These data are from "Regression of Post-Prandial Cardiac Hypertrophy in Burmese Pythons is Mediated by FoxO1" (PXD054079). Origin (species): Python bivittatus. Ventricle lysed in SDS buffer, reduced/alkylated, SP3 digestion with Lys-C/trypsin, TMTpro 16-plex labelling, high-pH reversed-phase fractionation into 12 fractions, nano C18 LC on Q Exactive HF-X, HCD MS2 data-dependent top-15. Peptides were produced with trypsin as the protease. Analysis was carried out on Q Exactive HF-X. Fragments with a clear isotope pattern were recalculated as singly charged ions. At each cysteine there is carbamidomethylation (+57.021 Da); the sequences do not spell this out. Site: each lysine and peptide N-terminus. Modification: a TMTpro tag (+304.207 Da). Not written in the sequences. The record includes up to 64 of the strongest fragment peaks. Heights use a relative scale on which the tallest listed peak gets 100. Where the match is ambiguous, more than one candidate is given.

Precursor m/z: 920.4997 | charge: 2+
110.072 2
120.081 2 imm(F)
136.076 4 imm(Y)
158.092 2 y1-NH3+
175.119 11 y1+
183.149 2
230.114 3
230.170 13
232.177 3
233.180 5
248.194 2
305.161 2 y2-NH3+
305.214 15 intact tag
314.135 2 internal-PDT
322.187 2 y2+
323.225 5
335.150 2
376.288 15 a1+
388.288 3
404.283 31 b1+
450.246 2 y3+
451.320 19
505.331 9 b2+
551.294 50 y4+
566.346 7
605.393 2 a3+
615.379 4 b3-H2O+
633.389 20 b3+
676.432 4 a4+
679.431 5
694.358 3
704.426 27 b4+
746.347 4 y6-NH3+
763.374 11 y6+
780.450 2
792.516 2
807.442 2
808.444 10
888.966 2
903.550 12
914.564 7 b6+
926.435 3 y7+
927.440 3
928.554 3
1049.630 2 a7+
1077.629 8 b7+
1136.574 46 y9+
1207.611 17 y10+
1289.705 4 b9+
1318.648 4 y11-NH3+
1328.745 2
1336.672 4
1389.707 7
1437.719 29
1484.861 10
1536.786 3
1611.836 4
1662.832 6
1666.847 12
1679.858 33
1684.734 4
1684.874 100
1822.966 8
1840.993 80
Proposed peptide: VTQAPIYPDTQFR
P(correct): 99%
Other candidates: n/a
Mods: only the fixed ones
Share of listed intensity explained: 43%
Bond coverage: 10 of 12
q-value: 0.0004
Protein match: Titin (TTN, A0A9F5I8Y1)
Position in protein: 16355-16367
Neutral mass: 1838.985 Da
Residues the ladder does not order: P5-I6, P8-D9